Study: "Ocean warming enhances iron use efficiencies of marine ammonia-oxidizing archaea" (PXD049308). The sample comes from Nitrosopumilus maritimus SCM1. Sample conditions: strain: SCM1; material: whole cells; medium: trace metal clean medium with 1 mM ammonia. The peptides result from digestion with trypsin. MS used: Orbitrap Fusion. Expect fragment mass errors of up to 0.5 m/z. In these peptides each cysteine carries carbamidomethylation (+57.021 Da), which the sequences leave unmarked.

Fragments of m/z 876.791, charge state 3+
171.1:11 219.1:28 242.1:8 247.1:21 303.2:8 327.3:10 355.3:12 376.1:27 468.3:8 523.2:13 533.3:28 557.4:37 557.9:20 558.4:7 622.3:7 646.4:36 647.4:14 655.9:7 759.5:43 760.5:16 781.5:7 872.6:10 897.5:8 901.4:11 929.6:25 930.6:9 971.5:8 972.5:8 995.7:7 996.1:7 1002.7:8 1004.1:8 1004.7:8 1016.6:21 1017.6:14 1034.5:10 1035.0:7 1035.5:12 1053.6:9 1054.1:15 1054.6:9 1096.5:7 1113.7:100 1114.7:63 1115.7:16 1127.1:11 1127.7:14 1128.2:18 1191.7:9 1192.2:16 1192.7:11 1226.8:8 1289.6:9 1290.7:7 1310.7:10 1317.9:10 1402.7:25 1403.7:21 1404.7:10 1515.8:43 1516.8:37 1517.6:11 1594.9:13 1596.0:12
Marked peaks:
- 219.1: a2
- 247.1: b2
- 303.2: y3
- 376.1: b3
- 523.2: b4
- 533.3: y5
- 557.4: y11^2+
- 622.3: b5
- 646.4: y6
- 647.4: y6 isotope
- 759.5: y7
- 760.5: y7 isotope
- 872.6: y8
- 897.5: b7
- 929.6: y9
- 930.6: y9 isotope
- 1004.1: y19^2+
- 1016.6: y10
- 1017.6: y10 isotope
- 1034.5: b8
- 1053.6: y20^2+
- 1113.7: y11
- 1114.7: y11 isotope
- 1127.1: y21^2+
- 1191.7: y22^2+
- 1226.8: y12
- 1289.6: b11
- 1290.7: b11 isotope
- 1402.7: b12
- 1403.7: b12 isotope
- 1515.8: b13
- 1516.8: b13 isotope
- 1594.9: y16
- 1596.0: y16 isotope
Peptide call: DMEFVQFHPTGILPSGILITEGAR [99%]
Molecular formula: C119H186N30O35S
Source protein: succinate dehydrogenase (Nmar_0258, A9A326)
Position in protein: 229-252
Protein's organism: Nitrosopumilus maritimus
Residues whose order the peaks leave open: D1-M2, Q6-F7, P9-G11, T20-E21, G22-R24